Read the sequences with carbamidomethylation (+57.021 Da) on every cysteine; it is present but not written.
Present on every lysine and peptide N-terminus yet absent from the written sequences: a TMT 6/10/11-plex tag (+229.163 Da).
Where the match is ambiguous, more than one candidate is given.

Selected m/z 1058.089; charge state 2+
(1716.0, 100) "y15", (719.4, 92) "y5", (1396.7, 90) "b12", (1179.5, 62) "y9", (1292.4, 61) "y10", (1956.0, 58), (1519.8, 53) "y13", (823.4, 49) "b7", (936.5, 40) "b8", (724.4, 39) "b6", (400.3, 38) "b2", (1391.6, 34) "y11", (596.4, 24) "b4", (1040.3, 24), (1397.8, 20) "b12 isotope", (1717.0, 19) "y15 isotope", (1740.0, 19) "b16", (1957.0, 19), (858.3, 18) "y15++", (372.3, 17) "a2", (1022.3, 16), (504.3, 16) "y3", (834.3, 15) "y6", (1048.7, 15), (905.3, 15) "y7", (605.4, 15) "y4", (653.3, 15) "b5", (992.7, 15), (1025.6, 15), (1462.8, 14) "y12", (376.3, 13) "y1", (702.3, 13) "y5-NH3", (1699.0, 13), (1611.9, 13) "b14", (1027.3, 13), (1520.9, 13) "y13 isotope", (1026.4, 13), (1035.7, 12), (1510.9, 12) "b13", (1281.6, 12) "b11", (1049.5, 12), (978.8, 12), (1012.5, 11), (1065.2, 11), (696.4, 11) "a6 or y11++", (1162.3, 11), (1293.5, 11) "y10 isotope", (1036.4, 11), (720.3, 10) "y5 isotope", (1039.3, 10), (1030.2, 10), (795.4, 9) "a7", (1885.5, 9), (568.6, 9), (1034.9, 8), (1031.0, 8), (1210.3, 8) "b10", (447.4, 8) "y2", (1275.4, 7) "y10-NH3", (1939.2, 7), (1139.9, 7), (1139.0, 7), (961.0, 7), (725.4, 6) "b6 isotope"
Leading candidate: GLPVGAVINCADNTGAK - 99%
Modified residues: only the fixed ones | Chemical formula: C85[13C]8H157N23[15N]2O28S | Share of listed intensity explained: 74% | Backbone bonds with an ion: 13 of 16 | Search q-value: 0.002 | Protein match: Large ribosomal subunit protein uL14 (RPL23, P62829) | Position in protein: 19-35 | Organism: Homo sapiens

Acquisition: The sample material stems from Homo sapiens. The sample: run type: fraction series; material: hiPSC-derived pancreatic endocrine cells and adult pancreatic islets (mixed in TMT pool); extract: basic pH reversed-phase peptide fraction. Protease used: trypsin. Mass spectrometer Orbitrap Fusion, fragmentation CID. Fragments were measured at unit resolution, so match them within 0.5 m/z.